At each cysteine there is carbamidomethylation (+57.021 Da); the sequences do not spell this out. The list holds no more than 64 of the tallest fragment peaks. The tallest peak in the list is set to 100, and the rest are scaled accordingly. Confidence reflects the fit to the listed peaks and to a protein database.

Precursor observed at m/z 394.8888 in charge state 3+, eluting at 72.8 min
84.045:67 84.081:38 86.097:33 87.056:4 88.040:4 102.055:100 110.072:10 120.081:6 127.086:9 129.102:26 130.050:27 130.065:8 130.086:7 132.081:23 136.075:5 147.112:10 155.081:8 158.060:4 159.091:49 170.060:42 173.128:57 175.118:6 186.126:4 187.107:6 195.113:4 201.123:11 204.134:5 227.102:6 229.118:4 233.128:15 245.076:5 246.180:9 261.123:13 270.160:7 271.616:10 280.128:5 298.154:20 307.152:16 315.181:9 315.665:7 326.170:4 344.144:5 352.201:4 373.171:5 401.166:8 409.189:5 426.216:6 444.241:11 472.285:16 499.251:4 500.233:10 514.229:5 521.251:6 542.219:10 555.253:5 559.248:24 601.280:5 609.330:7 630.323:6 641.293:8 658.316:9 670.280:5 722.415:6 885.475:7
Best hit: SIPYIHPEVK, probability 0.99
Chemical formula: C56H87N13O15
Precursor error: +0.1 ppm
Share of listed intensity explained: 45%
Protein match: 40S ribosomal protein S4 (PBANKA_0941500, A0A509AQH1)
Position in protein: 146-155
Taxon: Plasmodium berghei
What each peak is:
84.045  Imm-E-H2O
84.081  Imm-K-NH3
86.097  Imm-L/I
102.055  Imm-E
110.072  Imm-H
129.102  y1-H2O
130.086  y1-NH3
136.075  Imm-Y
147.112  y1
173.128  a2
201.123  b2
246.180  y2
326.170  PEV internal
609.330  y5
722.415  y6
885.475  y7

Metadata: The proteins underwent trypsin digestion. These spectra were measured on Q Exactive Plus.